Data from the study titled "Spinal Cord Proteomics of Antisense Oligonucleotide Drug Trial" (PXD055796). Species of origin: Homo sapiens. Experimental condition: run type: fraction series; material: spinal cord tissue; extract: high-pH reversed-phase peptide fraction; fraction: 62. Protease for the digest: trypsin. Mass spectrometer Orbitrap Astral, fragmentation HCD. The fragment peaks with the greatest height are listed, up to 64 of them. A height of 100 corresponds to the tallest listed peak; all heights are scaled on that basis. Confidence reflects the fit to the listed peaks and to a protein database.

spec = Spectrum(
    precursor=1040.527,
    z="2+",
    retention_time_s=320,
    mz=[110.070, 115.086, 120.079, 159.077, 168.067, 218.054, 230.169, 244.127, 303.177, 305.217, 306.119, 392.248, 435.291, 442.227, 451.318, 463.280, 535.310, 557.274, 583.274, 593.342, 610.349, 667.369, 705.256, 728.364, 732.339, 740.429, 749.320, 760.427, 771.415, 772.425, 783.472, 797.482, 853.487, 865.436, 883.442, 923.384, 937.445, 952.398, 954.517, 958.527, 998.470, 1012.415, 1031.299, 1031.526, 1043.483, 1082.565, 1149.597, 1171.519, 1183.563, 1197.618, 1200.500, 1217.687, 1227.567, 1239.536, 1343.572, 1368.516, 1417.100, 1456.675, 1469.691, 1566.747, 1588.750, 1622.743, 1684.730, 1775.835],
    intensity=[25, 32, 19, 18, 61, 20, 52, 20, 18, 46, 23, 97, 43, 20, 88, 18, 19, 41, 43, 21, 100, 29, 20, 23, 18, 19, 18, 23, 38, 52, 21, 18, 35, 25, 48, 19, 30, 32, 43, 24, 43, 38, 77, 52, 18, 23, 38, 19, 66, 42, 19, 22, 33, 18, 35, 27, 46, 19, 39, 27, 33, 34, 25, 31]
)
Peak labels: 451.318 y1+ +K[+304.2071], 954.517 y5+, 1082.565 y6+ +Q, 1197.618 y7+ +D, 392.248 b1+ +[+304.2071]-S, 463.280 b2+ +A, 610.349 b3+ +F, 667.369 b4+ +G, 883.442 b6+ +TD, 998.470 b7+ +D, 1227.567 b9+ +QT, 1469.691 b11+ +EI, 865.436 b6-H2O+, 435.291 a2+, 1031.526 prec-H2O++, 120.079 F immonium
Matches:
1) [+304.2071]-SAFGTDDQTEIC[+57.0215]K[+304.2071]: very high
Calculated monoisotopic mass: 2079.0440 Da | Share of listed intensity explained: 34% | Species: Homo sapiens | Observed mass: 2079.039 Da | Specificity: one end was not made by the enzyme | Residues the ladder does not order: T5-D6, E10-I11